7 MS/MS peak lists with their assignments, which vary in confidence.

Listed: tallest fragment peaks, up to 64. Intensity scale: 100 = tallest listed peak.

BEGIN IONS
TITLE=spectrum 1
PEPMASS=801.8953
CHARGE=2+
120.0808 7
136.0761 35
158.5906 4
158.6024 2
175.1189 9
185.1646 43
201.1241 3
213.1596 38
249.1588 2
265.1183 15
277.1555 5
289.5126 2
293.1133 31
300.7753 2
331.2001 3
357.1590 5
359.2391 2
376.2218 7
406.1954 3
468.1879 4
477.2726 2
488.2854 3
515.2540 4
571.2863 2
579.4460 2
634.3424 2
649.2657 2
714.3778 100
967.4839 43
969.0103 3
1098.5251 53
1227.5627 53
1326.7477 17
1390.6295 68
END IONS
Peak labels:
y(1) 175.1189
y(3) 359.2391
y(4) 488.2854
y(6) 714.3778
y(9) 967.4839
y(10) 1098.5251
y(11) 1227.5627
y(12) 1390.6295
b(2) 213.1596
b(3) 376.2218
a(2) 185.1646
int. LY-CO 249.1588
int. YE-CO 265.1183
int. LY 277.1555
int. YE 293.1133
int. LYE 406.1954
immonium Y 136.0761
Peptide: VLYEMD[Dehydrated]GVPEELAR
Match probability: 85%
Close rivals: none close
Modified residues: dehydration on D6 | Theoretical neutral mass: 1601.7759 Da | Precursor mass error: +0.1 ppm | Cleavages seen: 8 of 13 | Taxon: Escherichia coli

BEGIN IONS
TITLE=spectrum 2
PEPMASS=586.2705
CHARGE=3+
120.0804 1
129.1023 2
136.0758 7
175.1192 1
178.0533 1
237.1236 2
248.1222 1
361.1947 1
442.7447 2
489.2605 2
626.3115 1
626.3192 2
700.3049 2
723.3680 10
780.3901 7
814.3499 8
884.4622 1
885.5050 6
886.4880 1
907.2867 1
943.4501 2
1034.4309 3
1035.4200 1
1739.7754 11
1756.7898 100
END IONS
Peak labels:
y(1) 175.1192
y(2) 361.1947
y(3) 489.2605
y(4) 626.3192
y(5) 723.3680
y(6) 780.3901
y(7) 943.4501
b(6) 700.3049
b(7) 814.3499
b(9) 1034.4309
precursor 1756.7898
immonium Y 136.0758
Peptide: C[Pyro-carbamidomethyl]GTRELNYGPHQWR
Match probability: 70%
Close rivals: none close

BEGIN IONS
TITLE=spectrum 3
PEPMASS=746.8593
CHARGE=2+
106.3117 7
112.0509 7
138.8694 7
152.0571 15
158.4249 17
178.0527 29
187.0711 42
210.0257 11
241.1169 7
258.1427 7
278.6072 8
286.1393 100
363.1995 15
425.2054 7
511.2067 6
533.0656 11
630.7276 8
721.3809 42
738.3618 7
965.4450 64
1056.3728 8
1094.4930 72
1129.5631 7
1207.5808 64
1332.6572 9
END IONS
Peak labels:
y(3) 363.1995
y(7) 721.3809
y(9) 965.4450
y(10) 1094.4930
y(11) 1207.5808
b(2) 187.0711
b(3) 286.1393
a(3) 258.1427
Peptide: DAVLEDEGTTVTSR
Match probability: 90%
Close rivals: none close
Modified residues: none | Theoretical neutral mass: 1491.7053 Da | Precursor mass error: -0.8 ppm | Cleavages seen: 6 of 13 | Taxon: Escherichia coli

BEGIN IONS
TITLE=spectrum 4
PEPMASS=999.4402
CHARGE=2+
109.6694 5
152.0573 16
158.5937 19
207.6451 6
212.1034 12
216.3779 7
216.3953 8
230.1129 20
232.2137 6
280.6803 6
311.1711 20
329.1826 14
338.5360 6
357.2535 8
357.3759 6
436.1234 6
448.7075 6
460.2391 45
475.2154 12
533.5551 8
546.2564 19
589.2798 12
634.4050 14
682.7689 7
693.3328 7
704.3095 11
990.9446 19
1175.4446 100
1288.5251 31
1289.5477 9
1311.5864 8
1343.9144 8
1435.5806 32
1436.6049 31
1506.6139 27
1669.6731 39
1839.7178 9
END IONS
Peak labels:
y(4) 460.2391
y(5) 589.2798
y(6) 704.3095
y(11) 1175.4446
y(12) 1288.5251
y(13) 1435.5806
y(14) 1506.6139
y(15) 1669.6731
b(2) 230.1129
b(3) 329.1826
b(2)-H2O 212.1034
b(3)-H2O 311.1711
b(4)-NH3 475.2154
b(5)-NH3 546.2564
b(6)-NH3 693.3328
precursor-NH3²⁺ 990.9446
Peptide: QTVYAFLGD[Dehydrated]GEMDEPESK
Match probability: 50%
Close rivals: QTVYAFLGDGE[Dehydrated]MDEPESK 30%; QTVYAFLGDGEMD[Dehydrated]EPESK 5%
Localization is not certain.
Taxon: Escherichia coli

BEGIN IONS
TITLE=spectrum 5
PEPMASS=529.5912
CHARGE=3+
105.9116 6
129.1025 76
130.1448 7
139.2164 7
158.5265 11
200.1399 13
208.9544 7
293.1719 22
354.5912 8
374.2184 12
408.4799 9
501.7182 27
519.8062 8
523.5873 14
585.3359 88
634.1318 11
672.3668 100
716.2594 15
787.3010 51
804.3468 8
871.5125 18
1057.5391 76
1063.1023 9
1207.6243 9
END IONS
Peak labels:
y(5) 585.3359
y(5)²⁺ 293.1719
y(6) 672.3668
y(8) 871.5125
b(6) 716.2594
b(7) 787.3010
b(9)²⁺ 501.7182
precursor-H2O³⁺ 523.5873
int. AK 200.1399
Peptide: M[Oxidation]NEQS[Dehydrated]QAKSPEALR
Match probability: 20%
Close rivals: M[Oxidation]NE[Dehydrated]QSQAKSPEALR 20%
Localization is not certain.

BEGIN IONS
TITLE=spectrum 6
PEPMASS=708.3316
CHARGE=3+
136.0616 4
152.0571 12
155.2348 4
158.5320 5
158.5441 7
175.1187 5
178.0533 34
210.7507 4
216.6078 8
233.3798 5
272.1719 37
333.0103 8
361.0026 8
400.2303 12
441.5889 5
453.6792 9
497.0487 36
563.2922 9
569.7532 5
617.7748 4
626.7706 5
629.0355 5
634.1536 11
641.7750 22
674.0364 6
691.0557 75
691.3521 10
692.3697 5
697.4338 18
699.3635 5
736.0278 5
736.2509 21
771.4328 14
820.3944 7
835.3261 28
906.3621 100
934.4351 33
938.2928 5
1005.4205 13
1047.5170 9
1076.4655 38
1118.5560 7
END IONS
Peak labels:
y(1) 175.1187
y(2) 272.1719
y(3) 400.2303
y(4) 563.2922
y(5) 691.3521
y(6) 820.3944
y(7) 934.4351
y(8) 1047.5170
y(9) 1118.5560
b(7) 736.2509
b(8) 835.3261
b(9) 906.3621
b(9)²⁺ 453.6792
b(10) 1005.4205
b(11) 1076.4655
Peptide: HDGEAED[Dehydrated]VAVALNEQYQPR
Match probability: 30%
Close rivals: HD[Dehydrated]GEAEDVAVALNEQYQPR 25%; HDGE[Dehydrated]AEDVAVALNEQYQPR 15%; HDGEAE[Dehydrated]DVAVALNEQYQPR 15%
Localization is not certain.
Taxon: Escherichia coli

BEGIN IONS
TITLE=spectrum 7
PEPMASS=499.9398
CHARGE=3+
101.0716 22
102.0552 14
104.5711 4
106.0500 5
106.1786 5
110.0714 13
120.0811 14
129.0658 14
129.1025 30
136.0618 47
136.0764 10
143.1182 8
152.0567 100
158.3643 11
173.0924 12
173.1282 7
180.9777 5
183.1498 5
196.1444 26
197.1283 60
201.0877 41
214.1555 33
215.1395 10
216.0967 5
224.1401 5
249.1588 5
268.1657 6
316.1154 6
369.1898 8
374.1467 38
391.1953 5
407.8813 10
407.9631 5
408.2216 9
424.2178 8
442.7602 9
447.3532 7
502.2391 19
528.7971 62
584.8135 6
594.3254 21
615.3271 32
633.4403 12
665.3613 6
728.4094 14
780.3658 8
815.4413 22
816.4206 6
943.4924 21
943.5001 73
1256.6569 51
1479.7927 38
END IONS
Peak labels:
y(2) 374.1467
y(3) 502.2391
y(4) 615.3271
y(5) 728.4094
y(6) 815.4413
y(6)²⁺ 408.2216
y(8) 943.5001
y(9)²⁺ 528.7971
y(11) 1256.6569
y(10)-NH3²⁺ 584.8135
b(2)-H2O 224.1401
b(4)-H2O 424.2178
b(6)-H2O 594.3254
b(7)-H2O 665.3613
a(1) 101.0716
a(2) 214.1555
int. GA 129.0658
int. AE-CO 173.0924
int. AE 201.0877
int. GAS 216.0967
immonium E 102.0552
immonium H 110.0714
Peptide: QIAEIGASLIKHW[Dioxidation]
Match probability: 90%
Close rivals: none close
Modified residues: dioxidation on W13 | Theoretical neutral mass: 1496.7987 Da | Precursor mass error: -0.8 ppm | Cleavages seen: 8 of 12 | Taxon: Escherichia coli

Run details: The sample material stems from Escherichia coli. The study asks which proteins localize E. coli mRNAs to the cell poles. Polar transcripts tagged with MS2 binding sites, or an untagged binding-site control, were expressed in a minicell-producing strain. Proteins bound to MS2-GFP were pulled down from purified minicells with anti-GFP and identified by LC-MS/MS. Proteins were subjected to digestion with trypsin. Spectra were acquired on Q Exactive Plus. Where isotope peaks gave a fragment's charge, it was converted to its singly charged m/z.